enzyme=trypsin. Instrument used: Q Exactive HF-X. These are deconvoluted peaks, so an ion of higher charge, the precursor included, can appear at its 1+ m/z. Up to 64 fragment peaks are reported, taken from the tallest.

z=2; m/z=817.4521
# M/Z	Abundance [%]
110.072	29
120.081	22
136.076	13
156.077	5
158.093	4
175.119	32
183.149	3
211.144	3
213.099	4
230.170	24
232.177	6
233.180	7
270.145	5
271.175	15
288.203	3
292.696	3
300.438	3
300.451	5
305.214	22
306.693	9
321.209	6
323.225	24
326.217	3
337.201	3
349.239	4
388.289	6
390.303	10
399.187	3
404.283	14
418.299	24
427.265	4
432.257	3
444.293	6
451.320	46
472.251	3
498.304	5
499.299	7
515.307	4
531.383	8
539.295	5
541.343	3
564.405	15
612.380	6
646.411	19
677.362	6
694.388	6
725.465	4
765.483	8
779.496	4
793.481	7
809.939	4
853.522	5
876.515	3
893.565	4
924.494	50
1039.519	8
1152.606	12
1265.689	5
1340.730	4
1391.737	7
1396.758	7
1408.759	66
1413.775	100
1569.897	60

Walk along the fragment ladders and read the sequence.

At charge 2+, a precursor m/z of 817.4521 gives a neutral mass of 1632.890 Da.

y series (read from the C-terminus; start 19.018, water plus a proton):
y1 175.119: +156.101 = R
y2 288.203: +113.084 = L/I
y 444.293: +156.090 = tentatively R, or G + V, order unknown
y 694.388: +250.095 = tentatively C + F, or S + Y, order unknown
Delta mass, final y ion to intact peptide (MH+): 939.51 = a stretch that the mass alone does not identify

b ladder (N-terminus first), start = proton (1.007):
b1 418.299: +417.292 = L/I with the terminal +304.21
b2 531.383: +113.084 = L/I
b3 646.411: +115.028 = D
b4 793.481: +147.070 = F

b 793.481 plus y 694.388 differs from the neutral mass plus two protons by 147.04 = M(+15.99)

These steps get as far as (tmtpro)-LLDFM(ox)[250.095][156.090]LR, leaving the gaps open. Any L could be I.

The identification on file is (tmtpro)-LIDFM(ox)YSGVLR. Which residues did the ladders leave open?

The gap of 250.095 is YS, calculated 250.095.
The gap of 156.090 is GV, calculated 156.090.
Its calculated mass is 1632.887 Da, and the precursor gives 1632.890.

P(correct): 0.99
Ion assignments: 120.081 -> immonium F, 136.076 -> immonium Y, 158.093 -> y1-NH3, 175.119 -> y1, 271.175 -> y2-NH3, 288.203 -> y2, 305.214 -> whole tag, 390.303 -> a1, 418.299 -> b1, 427.265 -> y4-NH3, 444.293 -> y4, 531.383 -> b2, 646.411 -> b3, 677.362 -> y6-NH3, 694.388 -> y6, 765.483 -> a4, 793.481 -> b4, 876.515 -> b5-CH4SO, 924.494 -> y8-CH4SO, 1039.519 -> y9-CH4SO, 1152.606 -> y10-CH4SO